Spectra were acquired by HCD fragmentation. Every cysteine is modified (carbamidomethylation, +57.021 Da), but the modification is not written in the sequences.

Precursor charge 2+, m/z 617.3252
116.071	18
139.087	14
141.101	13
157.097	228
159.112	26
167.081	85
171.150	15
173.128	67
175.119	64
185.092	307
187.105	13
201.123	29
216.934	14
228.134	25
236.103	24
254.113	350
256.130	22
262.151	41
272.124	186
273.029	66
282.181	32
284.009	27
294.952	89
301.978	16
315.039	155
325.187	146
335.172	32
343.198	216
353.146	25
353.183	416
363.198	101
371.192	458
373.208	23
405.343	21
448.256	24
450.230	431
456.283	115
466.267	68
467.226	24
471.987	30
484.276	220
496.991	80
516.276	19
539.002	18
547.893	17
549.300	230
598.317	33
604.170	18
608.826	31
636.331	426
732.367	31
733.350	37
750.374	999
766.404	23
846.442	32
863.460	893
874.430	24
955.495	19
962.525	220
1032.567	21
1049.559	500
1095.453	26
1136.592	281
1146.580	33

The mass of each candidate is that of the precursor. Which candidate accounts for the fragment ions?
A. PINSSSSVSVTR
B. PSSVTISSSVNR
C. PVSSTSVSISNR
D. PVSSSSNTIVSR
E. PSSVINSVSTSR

E

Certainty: confident
Ion assignments:
- y7, 750.374
- y8, 863.460
- y10, 1049.559
- b4, 371.192
- y4, 450.230
- y6, 636.331
- b4-H2O, 353.183
- b3-H2O, 254.113
- b2, 185.092
- y11, 1136.592
- y5, 549.300
- a2, 157.097
- b5, 484.276
- y9, 962.525
- a4, 343.198
- b3, 272.124
- a5, 456.283
- y3, 363.198
- b2-H2O, 167.081
- b5-H2O, 466.267
- y1, 175.119
- y2, 262.151
- y7-NH3, 733.350
- b6, 598.317
- y7-H2O, 732.367
- int(IN), 228.134
- b8-H2O, 766.404
- y10-H2O++, 516.276